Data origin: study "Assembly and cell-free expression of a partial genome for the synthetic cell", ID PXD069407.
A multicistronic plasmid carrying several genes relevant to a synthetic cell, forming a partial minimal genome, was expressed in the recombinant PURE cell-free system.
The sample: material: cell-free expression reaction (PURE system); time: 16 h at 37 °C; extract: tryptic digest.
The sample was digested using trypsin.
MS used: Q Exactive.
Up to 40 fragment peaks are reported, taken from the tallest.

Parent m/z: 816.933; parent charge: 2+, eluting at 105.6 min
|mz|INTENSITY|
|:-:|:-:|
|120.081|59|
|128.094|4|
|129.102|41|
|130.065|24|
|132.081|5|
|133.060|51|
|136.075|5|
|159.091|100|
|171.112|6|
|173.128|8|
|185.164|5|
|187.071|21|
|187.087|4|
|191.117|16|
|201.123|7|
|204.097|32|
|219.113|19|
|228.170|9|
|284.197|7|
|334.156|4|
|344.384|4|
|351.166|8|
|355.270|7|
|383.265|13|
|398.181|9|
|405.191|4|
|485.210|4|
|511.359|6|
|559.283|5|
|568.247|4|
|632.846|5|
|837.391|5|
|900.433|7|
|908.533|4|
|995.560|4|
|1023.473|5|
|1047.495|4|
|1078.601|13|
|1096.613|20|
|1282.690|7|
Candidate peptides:
  LGIVKPWNSTWFAN 99%
Modified residues: none
Bonds covered: 10 of 13
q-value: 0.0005
From protein: Small ribosomal subunit protein uS3 (rpsC, P0A7V5)
Observed mass: 1631.851 Da
Specificity: one end was not made by the enzyme
Order not shown by the fragments: L1-G2, P6-N8
Explained peaks: Imm-F at 120.081; y1 at 133.060; Imm-W at 159.091; b2 at 171.112; y2-17 at 187.071; int. FA-28 at 191.117; y2 at 204.097; int. FA at 219.113; int. VK at 228.170; b3 at 284.197; int. WF at 334.156; y3 at 351.166; a4 at 355.270; b4 at 383.265; int. PWN at 398.181; int. WFA at 405.191; int. PWNS at 485.210; b5 at 511.359; b11-18(2+) at 632.846; b8 at 908.533; b9 at 995.560; b10-18 at 1078.601; b10 at 1096.613; b11 at 1282.690